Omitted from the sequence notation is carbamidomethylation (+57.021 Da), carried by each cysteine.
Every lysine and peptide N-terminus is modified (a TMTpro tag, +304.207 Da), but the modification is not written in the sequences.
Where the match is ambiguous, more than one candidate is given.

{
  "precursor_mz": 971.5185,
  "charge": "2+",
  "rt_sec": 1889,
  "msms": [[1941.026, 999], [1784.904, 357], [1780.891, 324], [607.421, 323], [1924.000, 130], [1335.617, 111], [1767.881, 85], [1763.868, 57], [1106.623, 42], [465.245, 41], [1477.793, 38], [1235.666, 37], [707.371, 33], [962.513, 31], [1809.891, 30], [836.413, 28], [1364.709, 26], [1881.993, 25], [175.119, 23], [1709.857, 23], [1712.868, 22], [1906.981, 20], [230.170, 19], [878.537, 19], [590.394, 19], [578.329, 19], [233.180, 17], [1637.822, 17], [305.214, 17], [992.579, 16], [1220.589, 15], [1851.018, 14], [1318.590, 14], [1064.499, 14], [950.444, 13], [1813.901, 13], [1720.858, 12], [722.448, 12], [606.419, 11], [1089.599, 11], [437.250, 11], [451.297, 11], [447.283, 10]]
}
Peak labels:
607.421  y2+
1335.617  b9+
1106.623  y7+
465.245  b1+
1477.793  y10+
1235.666  y8+
707.371  b3+
962.513  precursor-H2O++
836.413  b4+
1364.709  y9+
175.119  y1+
878.537  y5+
590.394  y2-NH3+
578.329  b2+
305.214  intact tag
992.579  y6+
1220.589  b8+
1318.590  b9-NH3+
1064.499  b6+
722.448  y3+
1089.599  y7-NH3+
437.250  a1+
Suggested sequence: CLEENNGVDKR
Confidence in the match: 60%
Close rivals: CIEENNGVDKR 40%

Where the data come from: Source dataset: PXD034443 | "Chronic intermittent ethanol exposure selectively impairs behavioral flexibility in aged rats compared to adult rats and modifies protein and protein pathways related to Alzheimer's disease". Origin (species): Rattus norvegicus. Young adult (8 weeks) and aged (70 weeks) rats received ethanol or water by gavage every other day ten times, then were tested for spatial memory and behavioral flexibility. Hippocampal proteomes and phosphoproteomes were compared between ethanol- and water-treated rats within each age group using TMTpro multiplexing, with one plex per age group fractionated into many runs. Sample details: material: hippocampus; time: aged (70 weeks old at start); tmt mix: ethanol gavage and water gavage rats; fraction: 19. Proteins were subjected to digestion with trypsin. The instrument was Q Exactive HF.